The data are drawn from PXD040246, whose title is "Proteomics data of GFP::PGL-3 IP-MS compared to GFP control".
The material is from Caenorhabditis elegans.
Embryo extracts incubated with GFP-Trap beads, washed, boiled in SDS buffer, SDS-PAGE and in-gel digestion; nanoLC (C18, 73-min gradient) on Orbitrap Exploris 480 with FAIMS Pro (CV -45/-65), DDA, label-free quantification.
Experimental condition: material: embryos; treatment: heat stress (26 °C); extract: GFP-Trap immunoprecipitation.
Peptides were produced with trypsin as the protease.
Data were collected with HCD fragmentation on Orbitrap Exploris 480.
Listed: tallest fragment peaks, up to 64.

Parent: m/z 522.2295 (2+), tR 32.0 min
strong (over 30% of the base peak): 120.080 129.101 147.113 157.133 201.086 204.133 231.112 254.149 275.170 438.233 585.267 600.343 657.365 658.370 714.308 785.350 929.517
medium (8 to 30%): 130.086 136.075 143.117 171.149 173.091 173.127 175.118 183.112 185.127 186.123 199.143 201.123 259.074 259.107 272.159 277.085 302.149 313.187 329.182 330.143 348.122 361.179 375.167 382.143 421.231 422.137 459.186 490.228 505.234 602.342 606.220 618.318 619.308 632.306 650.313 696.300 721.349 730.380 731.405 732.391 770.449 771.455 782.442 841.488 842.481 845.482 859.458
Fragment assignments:
mz,ion
147.113,y1
204.133,y2
275.170,y3
438.233,y4
585.267,y5
714.308,y6
785.350,y7
259.107,b2
330.143,b3
459.186,b4
606.220,b5
129.101,y1-H2O
130.086,y1-NH3
186.123,y2-H2O
650.313,y6-CH4SO
696.300,y6-H2O
721.349,y7-CH4SO
231.112,a2
302.149,a3
490.228,prec-CH4SO 2+
348.122,int(AEM[+15.9949])
382.143,int(M[+15.9949]YA)
120.080,Imm-F
136.075,Imm-Y
Likeliest peptide: [-17.0265]-QFAEM[+15.9949]YAGK (99%)
Mods: cyclisation to pyroglutamate on the N-terminus and oxidation on M5
Error: +1.4 ppm
Share of listed intensity explained: 49%
Bond coverage: 7 of 8
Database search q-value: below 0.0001
From protein: Elongation factor 2 (eef-2, P29691)
Precursor neutral mass: 1042.444 Da
Residues whose order the peaks leave open: Q1-F2